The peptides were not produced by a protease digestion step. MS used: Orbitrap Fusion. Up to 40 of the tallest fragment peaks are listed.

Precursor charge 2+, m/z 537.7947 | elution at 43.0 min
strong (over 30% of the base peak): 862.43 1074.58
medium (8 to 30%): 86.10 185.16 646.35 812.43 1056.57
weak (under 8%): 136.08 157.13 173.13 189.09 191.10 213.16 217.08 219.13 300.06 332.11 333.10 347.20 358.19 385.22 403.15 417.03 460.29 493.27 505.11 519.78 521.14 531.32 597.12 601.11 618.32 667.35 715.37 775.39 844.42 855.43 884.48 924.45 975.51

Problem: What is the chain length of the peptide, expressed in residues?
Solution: Its length is 10 residues.

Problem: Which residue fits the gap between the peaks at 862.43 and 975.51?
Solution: Delta = 113.08; match: leucine or isoleucine (L/I) (residue mass 113.08).

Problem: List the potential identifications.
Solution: VLSEDAIRTA
Assignment confidence: 99%

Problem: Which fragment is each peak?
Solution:
| m/z | ion |
|---|---|
| 86.10 | L/I immonium |
| 185.16 | a2 |
| 189.09 | SE-CO internal |
| 191.10 | y2 |
| 213.16 | b2 |
| 217.08 | SE internal |
| 332.11 | SED internal |
| 347.20 | y3 |
| 403.15 | SEDA internal |
| 460.29 | y4 |
| 493.27 | b9++ |
| 531.32 | y5 |
| 646.35 | y6 |
| 775.39 | y7 |
| 844.42 | y8-H2O |
| 862.43 | y8 |
| 884.48 | b8 |
| 975.51 | y9 |
| 1074.58 | p |

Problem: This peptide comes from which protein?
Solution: Thymidylate kinase (DTYMK, P23919), residues 193 to 202.

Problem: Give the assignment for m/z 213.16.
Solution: What appears at m/z 213.16 is b2, namely the first 2 residues (VL), charge 1+.

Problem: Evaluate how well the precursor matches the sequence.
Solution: theoretical_mz=537.7931; error=+2.9 ppm.